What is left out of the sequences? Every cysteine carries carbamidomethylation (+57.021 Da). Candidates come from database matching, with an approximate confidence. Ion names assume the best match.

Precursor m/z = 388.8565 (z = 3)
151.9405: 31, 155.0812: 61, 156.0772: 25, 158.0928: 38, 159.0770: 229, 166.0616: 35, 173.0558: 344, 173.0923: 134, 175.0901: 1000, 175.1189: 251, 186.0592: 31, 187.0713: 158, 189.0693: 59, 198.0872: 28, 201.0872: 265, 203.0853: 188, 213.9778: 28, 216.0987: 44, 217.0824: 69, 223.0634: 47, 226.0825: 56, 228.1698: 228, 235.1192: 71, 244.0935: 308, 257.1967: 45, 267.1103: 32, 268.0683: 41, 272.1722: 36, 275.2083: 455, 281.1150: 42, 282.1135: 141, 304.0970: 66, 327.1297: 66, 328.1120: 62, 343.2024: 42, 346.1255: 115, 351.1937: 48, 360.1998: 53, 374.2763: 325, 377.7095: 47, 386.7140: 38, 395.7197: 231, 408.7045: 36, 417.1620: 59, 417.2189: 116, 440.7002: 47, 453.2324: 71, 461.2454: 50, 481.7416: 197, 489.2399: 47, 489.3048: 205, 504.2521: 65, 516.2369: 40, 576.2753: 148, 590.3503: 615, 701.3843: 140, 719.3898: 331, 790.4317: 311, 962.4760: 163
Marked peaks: 275.2083 is y2 | 374.2763 is y3 | 489.3048 is y4 | 590.3503 is y5 | 719.3898 is y6 | 360.1998 is y6(2+) | 790.4317 is y7 | 395.7197 is y7(2+) | 453.2324 is y8(2+) | 962.4760 is y9 | 481.7416 is y9(2+) | 203.0853 is b2 | 257.1967 is y2-H2O | 701.3843 is y6-H2O | 351.1937 is y6-H2O(2+) | 386.7140 is y7-H2O(2+) | 175.0901 is a2 | 159.0770 is int DA-CO | 173.0558 is int GD | 173.0923 is int AE-CO | 187.0713 is int DA | 189.0693 is int MG | 201.0872 is int AE | 217.0824 is int TD | 228.1698 is int VK | 244.0935 is int GDA | 304.0970 is int MGD | 328.1120 is int ETD-H2O | 346.1255 is int ETD | 417.1620 is int DAET
First choice: AMGDAETDVKK (confident)
Modified residues: none; Precursor error: -1.3 ppm; Backbone bonds with an ion: 8 of 10; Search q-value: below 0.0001; Protein match: 2-oxoglutarate dehydrogenase E1 component (sucA, Q5LXC7); Protein positions: 48-58; Taxon: Ruegeria pomeroyi

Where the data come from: Species listed for the study: Alteromonas macleodii and Ruegeria pomeroyi DSS-3. Protein extracts, tryptic digest; trap and C18 Reprosil-Gold nanoLC column, 190 min formic acid/acetonitrile gradient; Orbitrap Fusion, orbitrap MS1 at 240000 resolution, data-dependent ion-trap MS/MS, label-free. The peptides come from proteins digested with trypsin. Acquisition was done on Orbitrap Fusion.